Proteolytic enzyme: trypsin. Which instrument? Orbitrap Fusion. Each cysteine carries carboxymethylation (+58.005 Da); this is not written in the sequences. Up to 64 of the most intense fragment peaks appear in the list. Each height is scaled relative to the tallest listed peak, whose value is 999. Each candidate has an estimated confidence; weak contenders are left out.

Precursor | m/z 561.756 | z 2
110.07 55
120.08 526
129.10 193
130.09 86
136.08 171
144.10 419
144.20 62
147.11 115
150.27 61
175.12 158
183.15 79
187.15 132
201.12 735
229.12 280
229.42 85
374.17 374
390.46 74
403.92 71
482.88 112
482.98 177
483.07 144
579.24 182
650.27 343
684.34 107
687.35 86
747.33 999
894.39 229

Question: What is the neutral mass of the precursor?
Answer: M = (m/z − 1.00728) × 2 = 1121.497 Da.

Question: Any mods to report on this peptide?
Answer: No reportable modification.

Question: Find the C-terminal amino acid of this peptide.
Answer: Arginine, R.

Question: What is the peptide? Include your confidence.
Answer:
1) DIFPAGWCR	0.99

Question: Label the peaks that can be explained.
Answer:
747.33 → y6
201.12 → a2
120.08 → imm. F
374.17 → y6^2
650.27 → y5
229.12 → b2
894.39 → y7
579.24 → y4
175.12 → y1

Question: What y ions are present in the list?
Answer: y1, y4, y5, y6 and y7.